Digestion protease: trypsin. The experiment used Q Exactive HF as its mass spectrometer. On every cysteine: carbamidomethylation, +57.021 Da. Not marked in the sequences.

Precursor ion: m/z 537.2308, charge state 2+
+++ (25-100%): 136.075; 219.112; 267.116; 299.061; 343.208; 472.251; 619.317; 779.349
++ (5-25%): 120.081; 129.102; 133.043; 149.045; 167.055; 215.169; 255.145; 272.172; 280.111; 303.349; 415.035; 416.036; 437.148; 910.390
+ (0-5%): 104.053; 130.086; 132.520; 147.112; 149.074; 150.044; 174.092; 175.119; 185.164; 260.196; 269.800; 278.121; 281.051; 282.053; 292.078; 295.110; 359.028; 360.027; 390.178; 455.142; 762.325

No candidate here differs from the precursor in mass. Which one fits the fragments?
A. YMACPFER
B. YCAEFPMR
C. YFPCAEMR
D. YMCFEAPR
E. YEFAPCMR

Answer: D
Per candidate, the matched b and y ions number 5 for A, 2 for B, 2 for C, 10 for D and 2 for E.

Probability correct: 0.99
Explained peaks: M immonium at 104.053, F immonium at 120.081, C(cam) immonium at 133.043, Y immonium at 136.075, y1 at 175.119, y2-NH3 at 255.145, a2 at 267.116, y2 at 272.172, int. MC at 292.078, b2 at 295.110, y3 at 343.208, y6^2 at 390.178, int. CFE at 437.148, b3 at 455.142, y4 at 472.251, y5 at 619.317, y6-NH3 at 762.325, y6 at 779.349, y7 at 910.390